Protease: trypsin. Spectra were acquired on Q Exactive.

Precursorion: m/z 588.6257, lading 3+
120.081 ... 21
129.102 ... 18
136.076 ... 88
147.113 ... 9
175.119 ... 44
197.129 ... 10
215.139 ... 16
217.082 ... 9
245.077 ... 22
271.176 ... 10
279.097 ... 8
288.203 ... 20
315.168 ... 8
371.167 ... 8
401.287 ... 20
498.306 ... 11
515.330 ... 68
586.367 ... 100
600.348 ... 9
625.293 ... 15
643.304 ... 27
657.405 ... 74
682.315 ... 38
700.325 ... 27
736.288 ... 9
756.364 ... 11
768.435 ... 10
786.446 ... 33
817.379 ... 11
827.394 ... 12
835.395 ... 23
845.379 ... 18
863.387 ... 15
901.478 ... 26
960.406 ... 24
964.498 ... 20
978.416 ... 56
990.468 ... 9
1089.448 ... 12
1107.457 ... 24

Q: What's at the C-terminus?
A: R = arginine.

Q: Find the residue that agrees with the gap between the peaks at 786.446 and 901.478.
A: The distance between the peaks is 115.032, which fits the residue mass of aspartate (D), 115.027.

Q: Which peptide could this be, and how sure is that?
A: EIREN[+0.9840]GYDEAANLIR
Assignment confidence: 95%
Lower-ranked matches: none

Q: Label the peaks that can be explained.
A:
y5	586.367
imm(Y)	136.076
y6	657.405
y4	515.330
b8	978.416
y1	175.119
b6-H2O	682.315
y7	786.446
b5	643.304
b6	700.325
y8	901.478
b9	1107.457
b8-H2O	960.406
a7	835.395
int. EN[+0.9840]	245.077
y3	401.287
y2	288.203
b7-H2O	845.379
a2	215.139
b7	863.387
b5-H2O	625.293
b9-H2O	1089.448
y4-NH3	498.306
y7-H2O	768.435
y2-NH3	271.176
int. EN[+0.9840]-CO	217.082
int. YD	279.097

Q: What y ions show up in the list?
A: y1, y2, y3, y4, y5, y6, y7 and y8.

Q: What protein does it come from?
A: Nitric-oxide reductase (MELA_02433, A0A564ZL32), residues 144 to 158.

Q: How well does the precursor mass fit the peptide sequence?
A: The calculated m/z is 588.6235, so the error is +3.8 ppm.